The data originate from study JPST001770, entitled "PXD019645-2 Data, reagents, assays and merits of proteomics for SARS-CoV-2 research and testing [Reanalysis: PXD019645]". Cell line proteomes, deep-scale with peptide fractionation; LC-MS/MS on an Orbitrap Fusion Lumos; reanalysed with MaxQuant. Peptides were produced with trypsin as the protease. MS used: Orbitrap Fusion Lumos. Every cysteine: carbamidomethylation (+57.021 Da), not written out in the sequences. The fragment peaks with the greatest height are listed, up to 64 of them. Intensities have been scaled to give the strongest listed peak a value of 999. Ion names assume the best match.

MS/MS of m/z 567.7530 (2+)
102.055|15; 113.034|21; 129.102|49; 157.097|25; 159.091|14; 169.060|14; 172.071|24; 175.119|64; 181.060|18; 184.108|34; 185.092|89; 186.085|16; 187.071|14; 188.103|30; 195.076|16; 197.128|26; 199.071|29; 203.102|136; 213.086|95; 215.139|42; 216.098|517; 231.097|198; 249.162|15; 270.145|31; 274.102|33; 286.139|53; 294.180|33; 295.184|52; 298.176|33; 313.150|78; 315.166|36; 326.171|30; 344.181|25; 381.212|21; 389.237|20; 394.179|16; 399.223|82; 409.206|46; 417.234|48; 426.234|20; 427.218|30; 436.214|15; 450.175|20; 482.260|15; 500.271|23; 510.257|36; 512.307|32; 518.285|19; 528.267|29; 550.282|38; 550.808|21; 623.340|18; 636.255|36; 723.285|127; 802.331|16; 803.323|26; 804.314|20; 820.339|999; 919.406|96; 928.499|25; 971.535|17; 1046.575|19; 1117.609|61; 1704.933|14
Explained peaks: 175.119 -> y(1) +R, 450.175 -> y(3) +CD, 636.255 -> y(4) +W, 723.285 -> y(5) +S, 820.339 -> y(6) +P, 919.406 -> y(7) +V, 216.098 -> b(2) +TN, 315.166 -> b(3) +V, 802.331 -> y(6)-H2O, 199.071 -> b(2)-NH3, 188.103 -> a(2), 157.097 -> internal PS-CO, 185.092 -> internal PS, 197.128 -> internal VP, 159.091 -> W immonium
Interpretation: TNVPSWCDR
ID confidence: 99%
Calculated mass: 1133.4924 Da | Precursor error: -0.8 ppm | Intensity explained: 54% | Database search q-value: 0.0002 | Order not shown by the fragments: T1-N2, C7-D8